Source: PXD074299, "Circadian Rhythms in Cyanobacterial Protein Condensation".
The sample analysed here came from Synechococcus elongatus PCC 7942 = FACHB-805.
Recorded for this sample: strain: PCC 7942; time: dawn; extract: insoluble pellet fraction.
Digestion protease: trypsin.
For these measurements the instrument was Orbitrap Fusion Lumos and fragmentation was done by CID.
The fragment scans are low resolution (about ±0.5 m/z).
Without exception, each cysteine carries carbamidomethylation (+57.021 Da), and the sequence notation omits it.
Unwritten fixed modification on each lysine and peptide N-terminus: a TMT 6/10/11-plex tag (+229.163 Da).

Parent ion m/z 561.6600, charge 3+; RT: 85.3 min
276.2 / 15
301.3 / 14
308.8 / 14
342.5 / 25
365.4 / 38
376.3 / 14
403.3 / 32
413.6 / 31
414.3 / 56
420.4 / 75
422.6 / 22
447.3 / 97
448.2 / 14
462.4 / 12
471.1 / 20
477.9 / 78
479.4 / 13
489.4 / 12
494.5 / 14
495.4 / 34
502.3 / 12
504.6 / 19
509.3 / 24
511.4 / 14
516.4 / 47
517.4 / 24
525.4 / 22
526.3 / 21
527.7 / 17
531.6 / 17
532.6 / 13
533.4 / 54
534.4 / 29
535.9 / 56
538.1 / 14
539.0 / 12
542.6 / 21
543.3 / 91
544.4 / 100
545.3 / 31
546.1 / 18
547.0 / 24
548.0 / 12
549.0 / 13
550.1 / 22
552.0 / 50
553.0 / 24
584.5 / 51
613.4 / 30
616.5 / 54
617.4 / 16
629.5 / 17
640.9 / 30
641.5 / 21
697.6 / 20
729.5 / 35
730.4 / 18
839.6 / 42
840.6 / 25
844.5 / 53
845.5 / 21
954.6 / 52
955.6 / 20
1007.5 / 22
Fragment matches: 403.3 -> y3 +IDR | 516.4 -> y4 +L | 629.5 -> y5 +I | 839.6 -> y7 +PL | 420.4 -> y7^2 | 954.6 -> y8 +D | 477.9 -> y8^2 | 616.5 -> b5 | 729.5 -> b6 +I | 844.5 -> b7 +D | 584.5 -> b10^2 +PLI | 640.9 -> b11^2 +L | 697.6 -> b12^2 +I | 462.4 -> b8-H2O^2 | 617.4 -> b5 isotope | 730.4 -> b6 isotope | 840.6 -> y7 isotope | 845.5 -> b7 isotope | 955.6 -> y8 isotope
Call: SAGNGIDPLILIDR
Assignment confidence: 0.90
Monoisotopic mass: 1681.9566 Da
Precursor mass error: +0.9 ppm
Explained intensity: 36%
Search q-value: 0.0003
Precursor neutral mass: 1681.958 Da